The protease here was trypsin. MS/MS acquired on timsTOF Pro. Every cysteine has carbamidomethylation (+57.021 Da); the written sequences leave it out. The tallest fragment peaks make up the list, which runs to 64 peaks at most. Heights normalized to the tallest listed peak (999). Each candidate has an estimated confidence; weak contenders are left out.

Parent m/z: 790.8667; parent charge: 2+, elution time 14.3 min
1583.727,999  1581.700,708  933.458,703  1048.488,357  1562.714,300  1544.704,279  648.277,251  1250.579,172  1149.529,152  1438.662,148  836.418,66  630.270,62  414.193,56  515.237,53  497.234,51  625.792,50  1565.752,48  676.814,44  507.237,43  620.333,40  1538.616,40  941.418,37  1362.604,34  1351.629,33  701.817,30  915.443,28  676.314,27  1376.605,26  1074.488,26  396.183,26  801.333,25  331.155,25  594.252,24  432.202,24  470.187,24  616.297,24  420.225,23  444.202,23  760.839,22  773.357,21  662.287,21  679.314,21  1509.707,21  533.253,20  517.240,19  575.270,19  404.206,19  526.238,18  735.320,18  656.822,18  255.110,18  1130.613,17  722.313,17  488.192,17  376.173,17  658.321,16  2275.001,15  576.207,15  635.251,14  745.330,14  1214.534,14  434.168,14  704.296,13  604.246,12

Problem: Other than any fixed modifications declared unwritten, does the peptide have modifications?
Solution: No reportable modification.

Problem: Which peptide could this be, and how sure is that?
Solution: AASTTTDPTDLSASSR
Match confidence: very high

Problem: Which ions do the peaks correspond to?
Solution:
- 933.458: y9
- 1048.488: y10
- 648.277: b7
- 1250.579: y12
- 1149.529: y11
- 1438.662: y14
- 836.418: y8
- 630.270: b7-18
- 414.193: b5-18
- 515.237: b6-18
- 625.792: y12^2+
- 676.814: y13^2+ isotope
- 620.333: y6
- 1351.629: y13
- 915.443: y9-18
- 676.314: y13^2+
- 1074.488: b11
- 331.155: b4
- 432.202: b5
- 420.225: y4
- 1509.707: y15
- 533.253: b6
- 575.270: y11^2+
- 745.330: b8
- 1214.534: b13-18

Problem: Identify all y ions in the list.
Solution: y4, y6, y8, y9, y10, y11, y12, y13, y14 and y15.

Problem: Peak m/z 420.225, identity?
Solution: The ion observed at m/z 420.225 is y4. It represents the last 4 residues (ASSR), charge 1+.

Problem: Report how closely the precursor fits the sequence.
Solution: Compared with the calculated m/z (790.8736), the error amounts to -8.7 ppm.